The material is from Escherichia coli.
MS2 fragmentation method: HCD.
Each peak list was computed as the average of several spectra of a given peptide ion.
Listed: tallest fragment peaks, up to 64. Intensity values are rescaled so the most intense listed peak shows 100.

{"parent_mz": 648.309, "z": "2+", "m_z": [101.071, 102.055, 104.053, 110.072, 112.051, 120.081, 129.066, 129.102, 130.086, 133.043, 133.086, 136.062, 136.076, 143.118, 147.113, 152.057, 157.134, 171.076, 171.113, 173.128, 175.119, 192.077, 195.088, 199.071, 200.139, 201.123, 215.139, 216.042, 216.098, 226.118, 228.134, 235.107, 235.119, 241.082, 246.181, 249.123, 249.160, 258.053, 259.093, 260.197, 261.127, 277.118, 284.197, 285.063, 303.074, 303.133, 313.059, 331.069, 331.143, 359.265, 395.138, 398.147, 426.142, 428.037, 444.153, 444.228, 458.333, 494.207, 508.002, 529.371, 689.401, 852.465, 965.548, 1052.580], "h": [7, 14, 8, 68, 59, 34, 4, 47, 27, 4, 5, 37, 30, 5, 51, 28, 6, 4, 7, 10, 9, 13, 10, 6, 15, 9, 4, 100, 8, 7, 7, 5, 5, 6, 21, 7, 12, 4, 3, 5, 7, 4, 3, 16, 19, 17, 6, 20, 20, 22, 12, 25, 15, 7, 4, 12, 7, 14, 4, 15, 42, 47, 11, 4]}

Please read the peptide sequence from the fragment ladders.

The precursor has m/z 648.309 and charge 2+, which gives a neutral mass of 1294.603 Da.

y series | from C-terminus | start H2O + H+ (19.018):
y1 147.113: +128.095 = K
y2 246.181: +99.068 = V
y3 359.265: +113.084 = L/I
y4 458.333: +99.068 = V
y5 529.371: +71.038 = A
y 689.401: +160.030 = possibly C + G
y 852.465: +163.064 = Y
y 965.548: +113.083 = L/I
y 1052.580: +87.032 = S
Difference between MH+ and the last y ion: 243.03 = Y(+79.97)

The b ladder begins at 1.007 (a proton) and is read from the N-terminus:
b 331.069: +330.062 = an unread stretch
b 444.153: +113.084 = L/I

So far the sequence reads Y[Phospho]SLY[160.030 Da]AVLVK, with masses in place of the unread parts. Mass does not tell L from I, so L stands for either.

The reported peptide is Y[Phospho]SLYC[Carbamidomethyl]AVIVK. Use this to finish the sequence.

160.030 Da is C[Carbamidomethyl], whose residues add up to 160.031.
The peptide's calculated mass is 1294.603 Da.

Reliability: 98%
Explained peaks:
147.113 → y1
246.181 → y2
359.265 → y3
458.333 → y4
529.371 → y5
689.401 → y6
852.465 → y7
965.548 → y8
1052.580 → y9
331.069 → b2
444.153 → b3
129.102 → y1-18
130.086 → y1-17
313.059 → b2-18
426.142 → b3-18
216.042 → a1
303.074 → a2
143.118 → int AV-28
171.113 → int AV
173.128 → int SL-28
201.123 → int SL
284.197 → int AVI
331.143 → int C[Carbamidomethyl]AV
395.138 → int YC[Carbamidomethyl]A
444.228 → int C[Carbamidomethyl]AVI
494.207 → int YC[Carbamidomethyl]AV
133.043 → imm(C(cam))
136.076 → imm(Y)